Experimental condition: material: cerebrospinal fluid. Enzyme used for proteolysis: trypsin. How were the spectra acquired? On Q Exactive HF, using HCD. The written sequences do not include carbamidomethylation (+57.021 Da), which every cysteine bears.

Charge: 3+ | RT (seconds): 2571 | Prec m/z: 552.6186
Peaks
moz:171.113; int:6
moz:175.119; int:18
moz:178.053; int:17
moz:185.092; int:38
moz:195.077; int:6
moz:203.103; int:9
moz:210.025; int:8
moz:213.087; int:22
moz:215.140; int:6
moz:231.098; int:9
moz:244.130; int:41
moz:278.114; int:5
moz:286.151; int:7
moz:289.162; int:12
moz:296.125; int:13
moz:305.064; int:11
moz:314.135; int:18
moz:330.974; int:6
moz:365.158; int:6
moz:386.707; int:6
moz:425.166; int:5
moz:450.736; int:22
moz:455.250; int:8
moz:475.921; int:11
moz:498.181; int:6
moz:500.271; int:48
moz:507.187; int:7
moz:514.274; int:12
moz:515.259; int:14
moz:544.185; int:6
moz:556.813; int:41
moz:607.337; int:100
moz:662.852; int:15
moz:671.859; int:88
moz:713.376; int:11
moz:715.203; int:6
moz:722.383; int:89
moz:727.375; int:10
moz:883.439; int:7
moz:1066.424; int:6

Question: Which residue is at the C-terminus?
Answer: R, that is, arginine.

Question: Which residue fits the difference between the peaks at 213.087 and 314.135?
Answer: The distance between the peaks is 101.048, which fits the residue mass of threonine (T), 101.048.

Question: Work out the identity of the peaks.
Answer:
  175.119 y(1) +R
  289.162 y(3) +GG
  515.259 y(5) +PE
  386.707 y(7)^2 +TR
  450.736 y(8)^2 +Q
  500.271 y(9)^2 +V
  556.813 y(10)^2 +L
  607.337 y(11)^2 +T
  671.859 y(12)^2 +E
  722.383 y(13)^2 +T
  514.274 y(14)^3 +P
  213.087 b(2) +DP
  314.135 b(3) +T
  883.439 y(8)-17
  662.852 y(12)-18^2
  713.376 y(13)-18^2
  195.077 b(2)-18
  296.125 b(3)-18
  425.166 b(4)-18
  185.092 a(2)
  203.103 internal TE-28
  215.140 internal TL
  231.098 internal TE

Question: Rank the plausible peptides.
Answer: DPTETLVQTRPEGGR
Confidence in the match: 99%
Also possible: -